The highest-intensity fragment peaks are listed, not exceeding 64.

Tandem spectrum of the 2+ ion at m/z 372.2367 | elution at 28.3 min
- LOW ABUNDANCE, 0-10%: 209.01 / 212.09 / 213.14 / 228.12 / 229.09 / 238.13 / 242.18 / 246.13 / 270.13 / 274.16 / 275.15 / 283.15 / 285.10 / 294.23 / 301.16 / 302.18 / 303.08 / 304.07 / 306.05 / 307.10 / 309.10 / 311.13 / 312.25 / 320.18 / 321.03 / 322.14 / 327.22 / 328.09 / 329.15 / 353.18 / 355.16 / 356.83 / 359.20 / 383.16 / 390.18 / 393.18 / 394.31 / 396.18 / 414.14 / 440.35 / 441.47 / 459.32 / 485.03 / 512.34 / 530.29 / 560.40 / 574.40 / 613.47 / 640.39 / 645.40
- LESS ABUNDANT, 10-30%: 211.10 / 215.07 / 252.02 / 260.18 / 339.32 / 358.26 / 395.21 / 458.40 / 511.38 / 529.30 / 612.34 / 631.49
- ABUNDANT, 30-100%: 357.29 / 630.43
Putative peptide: LTATPLK, probability 95%
Modified residues: none; Molecular formula: C34H62N8O10; Precursor mass error: -0.1 ppm; Cleavages seen: 5 of 6; Observed mass: 742.459 Da
Fragment ions: 215.07: b2 | 260.18: y2 | 339.32: y3-H2O | 357.29: y3 | 358.26: y3 13C | 458.40: y4 | 459.32: y4 13C | 511.38: y5-H2O | 529.30: y5 | 612.34: y6-H2O | 613.47: y6-H2O 13C | 630.43: y6 | 631.49: y6 13C

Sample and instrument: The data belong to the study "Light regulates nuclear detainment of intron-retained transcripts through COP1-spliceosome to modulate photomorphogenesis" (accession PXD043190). The material is from Arabidopsis thaliana. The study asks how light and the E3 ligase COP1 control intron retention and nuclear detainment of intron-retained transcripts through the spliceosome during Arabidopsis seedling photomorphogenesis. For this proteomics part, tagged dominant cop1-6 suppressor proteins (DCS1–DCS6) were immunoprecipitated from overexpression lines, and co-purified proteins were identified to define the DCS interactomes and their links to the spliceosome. Experimental condition: genotype: DCS5 overexpression (YFP tag); treatment: immunoprecipitation bait DCS5 (YFP tag). Protein digestion was performed with trypsin. Spectra were recorded on Orbitrap Fusion using HCD fragmentation. MS2 resolution: low (0.5 m/z tolerance).